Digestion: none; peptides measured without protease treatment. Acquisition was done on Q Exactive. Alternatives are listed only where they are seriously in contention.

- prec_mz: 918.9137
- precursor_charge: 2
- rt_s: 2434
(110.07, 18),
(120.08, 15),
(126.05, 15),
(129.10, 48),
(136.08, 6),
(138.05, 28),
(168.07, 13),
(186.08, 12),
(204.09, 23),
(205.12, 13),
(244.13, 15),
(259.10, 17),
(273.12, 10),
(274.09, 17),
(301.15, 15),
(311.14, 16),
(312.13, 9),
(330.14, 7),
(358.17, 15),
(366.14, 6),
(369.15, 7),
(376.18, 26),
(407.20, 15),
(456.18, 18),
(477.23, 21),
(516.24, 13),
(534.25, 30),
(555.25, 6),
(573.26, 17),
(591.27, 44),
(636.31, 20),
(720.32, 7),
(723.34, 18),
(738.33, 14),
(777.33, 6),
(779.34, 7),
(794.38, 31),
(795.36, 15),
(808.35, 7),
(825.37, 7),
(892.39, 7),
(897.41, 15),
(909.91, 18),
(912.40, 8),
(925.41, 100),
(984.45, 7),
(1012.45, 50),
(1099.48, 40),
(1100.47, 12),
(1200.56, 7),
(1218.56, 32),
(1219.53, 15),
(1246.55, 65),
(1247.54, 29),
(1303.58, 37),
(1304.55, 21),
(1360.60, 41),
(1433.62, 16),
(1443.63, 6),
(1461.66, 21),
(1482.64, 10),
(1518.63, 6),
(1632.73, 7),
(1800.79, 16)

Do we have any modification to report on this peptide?
No, none to report.

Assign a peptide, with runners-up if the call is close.
SYRQTSAMSSFGGTGGGSV
Conf.: 99%

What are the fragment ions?
120.08: Imm-F; 136.08: Imm-Y; 205.12: y2; 244.13: y3-18; 259.10: int(GGGS); 273.12: int(GGTG); 301.15: y4-18; 358.17: y5-18; 376.18: y5; 407.20: b3; 477.23: y6; 516.24: y7-18; 534.25: y7; 573.26: y8-18; 591.27: y8; 636.31: b5; 720.32: y9-18; 723.34: b6; 738.33: y9; 779.34: b16-18^2+; 794.38: b7; 808.35: b17-17^2+; 825.37: y10; 909.91: precursor-18^2+; 912.40: y11; 925.41: b8; 1012.45: b9; 1099.48: b10; 1218.56: a11; 1246.55: b11; 1303.58: b12; 1360.60: b13; 1443.63: b14-18; 1461.66: b14